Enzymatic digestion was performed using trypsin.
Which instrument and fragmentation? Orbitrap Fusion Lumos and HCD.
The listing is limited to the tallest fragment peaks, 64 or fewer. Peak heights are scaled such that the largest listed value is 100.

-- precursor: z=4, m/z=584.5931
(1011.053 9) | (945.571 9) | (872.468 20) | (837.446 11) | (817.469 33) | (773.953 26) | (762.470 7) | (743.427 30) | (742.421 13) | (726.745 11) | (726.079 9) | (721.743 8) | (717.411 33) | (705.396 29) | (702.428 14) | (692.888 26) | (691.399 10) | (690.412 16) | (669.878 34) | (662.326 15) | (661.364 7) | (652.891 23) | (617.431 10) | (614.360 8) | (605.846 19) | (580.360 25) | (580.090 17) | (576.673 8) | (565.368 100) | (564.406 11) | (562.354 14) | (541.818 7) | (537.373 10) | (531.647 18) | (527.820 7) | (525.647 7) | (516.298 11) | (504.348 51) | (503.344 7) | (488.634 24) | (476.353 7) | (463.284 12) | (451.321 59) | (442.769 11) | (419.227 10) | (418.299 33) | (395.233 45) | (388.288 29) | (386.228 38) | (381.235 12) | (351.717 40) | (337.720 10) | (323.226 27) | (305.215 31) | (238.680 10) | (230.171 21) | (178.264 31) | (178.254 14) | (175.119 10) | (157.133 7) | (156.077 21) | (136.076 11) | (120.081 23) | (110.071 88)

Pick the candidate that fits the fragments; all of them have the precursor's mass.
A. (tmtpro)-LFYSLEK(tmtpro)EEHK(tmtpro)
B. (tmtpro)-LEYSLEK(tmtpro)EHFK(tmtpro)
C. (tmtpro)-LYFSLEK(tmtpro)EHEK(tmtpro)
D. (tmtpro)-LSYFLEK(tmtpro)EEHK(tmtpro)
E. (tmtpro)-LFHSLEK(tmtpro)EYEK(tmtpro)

Choice E ((tmtpro)-LFHSLEK(tmtpro)EYEK(tmtpro)). The b and y ion matches total 4 for A, 2 for B, 4 for C, 3 for D and 16 for E.

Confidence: 99%
Annotated peaks:
451.32,y1+
580.36,y2+
743.43,y3+
872.47,y4+
652.89,y5++
717.41,y6++
773.95,y7++
817.47,y8++
418.30,b1+
565.37,b2+
702.43,b3+
351.72,b3++
395.23,b4++
516.30,b6++
488.63,b7+++
531.65,b8+++
562.35,y2-H2O+
386.23,b4-H2O++
442.77,b5-H2O++
537.37,a2+
580.09,parent-H2O++++
691.40,internal-EK(tmtpro)E
762.47,internal-SLEK(tmtpro)
110.07,H immonium
120.08,F immonium
136.08,Y immonium
305.22,whole tag